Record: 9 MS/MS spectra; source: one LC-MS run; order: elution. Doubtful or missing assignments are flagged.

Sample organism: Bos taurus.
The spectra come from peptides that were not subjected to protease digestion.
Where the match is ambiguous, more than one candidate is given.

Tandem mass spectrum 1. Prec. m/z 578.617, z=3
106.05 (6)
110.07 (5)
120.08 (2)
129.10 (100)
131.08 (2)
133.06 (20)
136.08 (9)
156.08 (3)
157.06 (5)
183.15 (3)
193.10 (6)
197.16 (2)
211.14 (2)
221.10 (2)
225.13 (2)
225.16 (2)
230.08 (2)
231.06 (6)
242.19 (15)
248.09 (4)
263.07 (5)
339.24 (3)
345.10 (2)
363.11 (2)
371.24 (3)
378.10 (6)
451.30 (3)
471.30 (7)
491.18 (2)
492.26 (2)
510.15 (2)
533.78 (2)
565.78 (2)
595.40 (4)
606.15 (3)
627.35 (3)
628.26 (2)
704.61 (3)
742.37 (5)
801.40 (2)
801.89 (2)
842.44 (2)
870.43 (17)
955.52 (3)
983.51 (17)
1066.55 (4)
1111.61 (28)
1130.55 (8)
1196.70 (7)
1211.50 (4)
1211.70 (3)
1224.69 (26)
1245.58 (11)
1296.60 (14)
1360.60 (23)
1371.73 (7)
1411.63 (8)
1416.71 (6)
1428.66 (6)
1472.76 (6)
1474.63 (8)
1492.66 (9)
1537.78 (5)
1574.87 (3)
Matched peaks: {"133.06": "y1", "248.09": "y2", "363.11": "y3", "510.15": "y4", "1492.66": "y14", "242.19": "b2", "339.24": "b3", "1111.61": "b11", "1224.69": "b12", "1371.73": "b13", "801.40": "b15++", "230.08": "y2-H2O", "231.06": "y2-NH3", "345.10": "y3-H2O", "1428.66": "y14-CH4SO", "225.16": "b2-NH3", "1537.78": "b15-CH4SO", "1196.70": "a12", "378.10": "internal M(ox)DD", "491.18": "internal LM(ox)DD", "627.35": "internal PLKNSS"}
Possible peptides:
* LKPLKNSSDGALM(ox)DDN - probable, 90%
PTMs: oxidation on M13
Chemical formula: C71H120N20O28S
Species: Bos taurus

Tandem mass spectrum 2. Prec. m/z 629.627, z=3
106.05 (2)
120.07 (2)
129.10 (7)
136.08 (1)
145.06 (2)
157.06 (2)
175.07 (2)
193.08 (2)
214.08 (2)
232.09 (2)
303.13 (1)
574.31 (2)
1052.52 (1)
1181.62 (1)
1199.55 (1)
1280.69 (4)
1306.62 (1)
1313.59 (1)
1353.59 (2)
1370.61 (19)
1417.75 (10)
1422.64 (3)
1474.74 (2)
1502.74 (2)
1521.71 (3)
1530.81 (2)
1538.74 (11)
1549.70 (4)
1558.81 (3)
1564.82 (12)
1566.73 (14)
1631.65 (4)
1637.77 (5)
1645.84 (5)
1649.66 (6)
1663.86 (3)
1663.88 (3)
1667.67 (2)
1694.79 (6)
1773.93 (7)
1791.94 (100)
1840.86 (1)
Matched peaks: {"106.05": "y1", "193.08": "y2", "1052.52": "b8", "1199.55": "b9", "1313.59": "b10", "1370.61": "b11", "1566.73": "b13", "1637.77": "b14", "1694.79": "b15", "175.07": "y2-H2O", "232.09": "y3-H2O", "303.13": "y4-H2O", "1306.62": "b11-CH4SO", "1353.59": "b11-NH3", "1502.74": "b13-CH4SO", "1549.70": "b13-NH3", "1538.74": "a13", "136.08": "imm. Y"}
Possible peptides:
* AERKFYEQM(ox)NGPVAGSS - confident, 99%
PTMs: oxidation on M9
Chemical formula: C80H123N23O28S
Species: Bos taurus

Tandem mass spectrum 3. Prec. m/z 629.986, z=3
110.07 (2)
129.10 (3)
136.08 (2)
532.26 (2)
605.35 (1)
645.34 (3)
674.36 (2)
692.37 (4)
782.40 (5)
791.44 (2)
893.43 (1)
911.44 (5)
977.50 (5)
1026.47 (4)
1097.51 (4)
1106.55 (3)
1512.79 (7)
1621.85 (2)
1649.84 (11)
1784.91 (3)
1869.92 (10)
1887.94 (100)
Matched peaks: {"532.26": "y4", "645.34": "y5", "782.40": "y6", "911.44": "y7", "1026.47": "y8", "1097.51": "y9", "692.37": "b6", "791.44": "b7", "977.50": "b9", "1106.55": "b10", "1512.79": "b13", "1649.84": "b14", "893.43": "y7-H2O", "674.36": "b6-H2O", "1621.85": "a14", "1887.94": "parent", "110.07": "imm. H", "136.08": "imm. Y"}
Possible peptides:
* RATYLSVADEHLRHYG - confident, 99%
PTMs: none
Chemical formula: C83H126N26O25
Species: Bos taurus

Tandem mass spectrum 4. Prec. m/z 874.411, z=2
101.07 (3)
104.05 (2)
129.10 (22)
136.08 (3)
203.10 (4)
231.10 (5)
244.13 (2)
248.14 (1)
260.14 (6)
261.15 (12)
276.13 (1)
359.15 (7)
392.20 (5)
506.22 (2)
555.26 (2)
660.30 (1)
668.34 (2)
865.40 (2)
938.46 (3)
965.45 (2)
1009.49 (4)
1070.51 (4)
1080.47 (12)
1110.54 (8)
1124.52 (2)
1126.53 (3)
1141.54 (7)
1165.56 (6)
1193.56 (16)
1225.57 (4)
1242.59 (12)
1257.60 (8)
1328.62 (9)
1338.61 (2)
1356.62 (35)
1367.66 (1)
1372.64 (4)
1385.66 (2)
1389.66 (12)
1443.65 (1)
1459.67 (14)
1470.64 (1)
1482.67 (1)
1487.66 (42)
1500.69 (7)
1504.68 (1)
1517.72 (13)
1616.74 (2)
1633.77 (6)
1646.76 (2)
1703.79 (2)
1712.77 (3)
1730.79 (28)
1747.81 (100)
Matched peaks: {"261.15": "y2", "392.20": "y3", "555.26": "y4", "668.34": "y5", "1070.51": "y8", "1141.54": "y9", "1242.59": "y10", "1389.66": "y11", "1517.72": "y12", "1646.76": "y13", "231.10": "b2", "359.15": "b3", "506.22": "b4", "965.45": "b8", "1080.47": "b9", "1193.56": "b10", "1356.62": "b11", "1487.66": "b12", "244.13": "y2-NH3", "1124.52": "y9-NH3", "1225.57": "y10-NH3", "1372.64": "y11-NH3", "1500.69": "y12-NH3", "660.30": "b6-H2O", "1338.61": "b11-H2O", "1470.64": "b12-NH3", "203.10": "a2", "1165.56": "a10", "1328.62": "a11", "1459.67": "a12", "865.40": "parent-H2O++", "1747.81": "parent", "248.14": "internal QF-CO", "260.14": "internal MK", "276.13": "internal QF", "101.07": "imm. Q", "104.05": "imm. M", "136.08": "imm. Y"}
Possible peptides:
* TEQFTAMRDLYMKN - confident, 99%
PTMs: none
Chemical formula: C75H118N20O24S2

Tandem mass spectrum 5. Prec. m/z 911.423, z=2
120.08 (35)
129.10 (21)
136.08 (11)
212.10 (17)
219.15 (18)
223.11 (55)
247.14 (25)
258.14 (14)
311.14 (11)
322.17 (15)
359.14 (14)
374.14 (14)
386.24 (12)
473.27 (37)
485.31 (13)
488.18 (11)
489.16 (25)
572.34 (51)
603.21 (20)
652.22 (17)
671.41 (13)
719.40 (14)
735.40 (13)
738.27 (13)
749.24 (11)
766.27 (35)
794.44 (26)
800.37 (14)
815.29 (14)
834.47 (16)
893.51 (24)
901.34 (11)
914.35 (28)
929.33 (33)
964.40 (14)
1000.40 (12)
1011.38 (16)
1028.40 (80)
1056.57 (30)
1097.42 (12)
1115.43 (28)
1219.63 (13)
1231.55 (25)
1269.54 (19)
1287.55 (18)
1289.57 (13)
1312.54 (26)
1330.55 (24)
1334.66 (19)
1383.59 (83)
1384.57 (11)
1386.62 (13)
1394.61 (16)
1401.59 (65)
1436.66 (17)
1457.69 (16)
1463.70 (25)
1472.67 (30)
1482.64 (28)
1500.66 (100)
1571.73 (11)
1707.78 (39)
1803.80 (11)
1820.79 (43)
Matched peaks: {"223.11": "y2", "322.17": "y3", "794.44": "y8", "893.51": "y9", "1056.57": "y10", "1219.63": "y11", "1334.66": "y12", "1463.70": "y13", "1707.78": "y15", "212.10": "b2", "359.14": "b3", "488.18": "b4", "603.21": "b5", "766.27": "b6", "929.33": "b7", "1028.40": "b8", "1115.43": "b9", "1330.55": "b11", "1401.59": "b12", "1500.66": "b13", "800.37": "b14++", "749.24": "b6-NH3", "964.40": "b8-CH4SO", "1011.38": "b8-NH3", "1097.42": "b9-H2O", "1312.54": "b11-H2O", "1383.59": "b12-H2O", "1384.57": "b12-NH3", "1436.66": "b13-CH4SO", "1482.64": "b13-H2O", "738.27": "a6", "1000.40": "a8", "1472.67": "a13", "219.15": "internal VF-CO", "247.14": "internal VF", "258.14": "internal SAV", "374.14": "internal PM(ox)E", "386.24": "internal KSAV", "489.16": "internal PM(ox)ED", "652.22": "internal PM(ox)EDY", "815.29": "internal PM(ox)EDYY", "120.08": "imm. F", "136.08": "imm. Y"}
Possible peptides:
* NPM(ox)EDYYVSKSAVVFG - confident, 99%
PTMs: oxidation on M3
Chemical formula: C82H120N18O27S
Species: Bos taurus

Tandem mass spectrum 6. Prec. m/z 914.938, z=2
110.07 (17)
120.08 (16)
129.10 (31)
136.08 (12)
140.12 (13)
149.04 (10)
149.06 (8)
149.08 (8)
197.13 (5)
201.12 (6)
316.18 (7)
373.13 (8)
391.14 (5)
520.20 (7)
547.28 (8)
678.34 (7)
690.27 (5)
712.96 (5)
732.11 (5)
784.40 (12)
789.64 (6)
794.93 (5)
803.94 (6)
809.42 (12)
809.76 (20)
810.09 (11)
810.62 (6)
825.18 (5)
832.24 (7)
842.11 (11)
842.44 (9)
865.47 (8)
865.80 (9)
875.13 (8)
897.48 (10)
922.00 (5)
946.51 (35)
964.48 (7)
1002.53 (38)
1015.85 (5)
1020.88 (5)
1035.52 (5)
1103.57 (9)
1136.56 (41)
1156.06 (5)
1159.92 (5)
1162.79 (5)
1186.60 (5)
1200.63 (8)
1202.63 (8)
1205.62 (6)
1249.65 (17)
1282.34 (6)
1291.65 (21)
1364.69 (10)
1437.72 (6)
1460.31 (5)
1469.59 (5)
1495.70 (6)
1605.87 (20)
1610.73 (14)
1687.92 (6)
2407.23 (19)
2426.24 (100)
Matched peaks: {"678.34": "y6", "1002.53": "y9", "1103.57": "y10", "1291.65": "y12", "391.14": "b4", "1495.70": "b14", "1610.73": "b15", "201.12": "y2-H2O", "1186.60": "y11-H2O", "373.13": "b4-H2O", "520.20": "b5-H2O", "120.08": "imm. F"}
Possible peptides:
* STDSFSTTPNLKCLDLS - probable, 90%
PTMs: none
Chemical formula: C77H125N19O30S
Species: Bos taurus

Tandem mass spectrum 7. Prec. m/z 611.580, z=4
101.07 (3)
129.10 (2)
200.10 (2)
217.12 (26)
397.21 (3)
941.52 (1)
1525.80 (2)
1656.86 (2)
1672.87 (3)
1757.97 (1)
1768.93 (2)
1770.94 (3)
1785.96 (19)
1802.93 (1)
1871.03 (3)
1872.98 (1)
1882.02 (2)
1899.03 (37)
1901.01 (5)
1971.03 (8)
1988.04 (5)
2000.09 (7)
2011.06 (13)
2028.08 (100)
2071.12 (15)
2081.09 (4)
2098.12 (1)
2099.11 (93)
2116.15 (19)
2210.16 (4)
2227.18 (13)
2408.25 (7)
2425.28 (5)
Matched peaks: {"217.12": "y2", "1525.80": "b13", "1672.87": "b14", "1785.96": "b15", "1899.03": "b16", "2028.08": "b17", "2099.11": "b18", "2227.18": "b19", "1768.93": "b15-NH3", "1882.02": "b16-NH3", "941.52": "b16-NH3++", "2011.06": "b17-NH3", "2210.16": "b19-NH3", "1757.97": "a15", "2000.09": "a17", "2071.12": "a18", "200.10": "internal AQ", "101.07": "imm. Q"}
Possible peptides:
* KPEDRPTFVALRDFLLEAQPT - probable, 90%
PTMs: none
Chemical formula: C111H175N29O33
Species: Bos taurus

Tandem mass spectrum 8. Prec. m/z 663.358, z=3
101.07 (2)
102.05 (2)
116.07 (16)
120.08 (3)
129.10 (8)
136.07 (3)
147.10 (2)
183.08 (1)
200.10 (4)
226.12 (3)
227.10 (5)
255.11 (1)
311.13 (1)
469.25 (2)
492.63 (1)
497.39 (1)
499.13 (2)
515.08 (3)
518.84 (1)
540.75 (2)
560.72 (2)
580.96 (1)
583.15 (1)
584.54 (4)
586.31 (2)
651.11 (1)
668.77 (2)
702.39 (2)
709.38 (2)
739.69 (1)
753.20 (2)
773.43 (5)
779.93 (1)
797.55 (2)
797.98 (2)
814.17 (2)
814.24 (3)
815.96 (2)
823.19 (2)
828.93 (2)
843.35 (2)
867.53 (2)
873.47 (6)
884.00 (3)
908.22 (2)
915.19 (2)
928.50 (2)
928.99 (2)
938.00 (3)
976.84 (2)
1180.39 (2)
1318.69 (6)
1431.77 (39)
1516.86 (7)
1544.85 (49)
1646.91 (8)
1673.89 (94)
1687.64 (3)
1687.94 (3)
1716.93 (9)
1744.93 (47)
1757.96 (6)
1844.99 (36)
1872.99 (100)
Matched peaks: {"116.07": "y1", "1716.93": "y15", "586.31": "b10++", "1318.69": "b11", "1431.77": "b12", "1544.85": "b13", "1673.89": "b14", "1744.93": "b15", "1872.99": "b16", "226.12": "y2-H2O", "227.10": "y2-NH3", "255.11": "b2-NH3", "828.93": "b14-NH3++", "1516.86": "a13", "1844.99": "a16", "200.10": "internal AQ", "101.07": "imm. Q", "102.05": "imm. E", "120.08": "imm. F"}
Possible peptides:
* DRPTFVALRDFLLEAQP - probable, 95%
PTMs: none
Chemical formula: C91H142N24O26
Species: Bos taurus

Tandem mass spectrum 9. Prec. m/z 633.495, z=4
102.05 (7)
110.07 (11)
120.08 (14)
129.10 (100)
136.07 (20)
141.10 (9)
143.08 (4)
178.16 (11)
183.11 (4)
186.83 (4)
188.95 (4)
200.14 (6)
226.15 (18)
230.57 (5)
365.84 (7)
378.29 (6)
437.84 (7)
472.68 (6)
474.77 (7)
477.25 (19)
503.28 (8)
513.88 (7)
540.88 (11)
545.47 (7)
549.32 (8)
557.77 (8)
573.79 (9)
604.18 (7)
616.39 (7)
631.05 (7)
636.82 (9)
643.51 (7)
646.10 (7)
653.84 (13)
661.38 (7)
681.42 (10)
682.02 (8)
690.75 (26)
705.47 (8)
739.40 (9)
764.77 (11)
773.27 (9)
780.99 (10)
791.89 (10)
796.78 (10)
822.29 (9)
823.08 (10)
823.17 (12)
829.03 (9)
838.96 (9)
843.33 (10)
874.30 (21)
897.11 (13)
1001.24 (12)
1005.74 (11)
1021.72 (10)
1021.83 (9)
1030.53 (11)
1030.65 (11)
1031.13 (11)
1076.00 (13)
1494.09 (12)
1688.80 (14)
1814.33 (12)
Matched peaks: no assignments
Possible peptides: no reliable match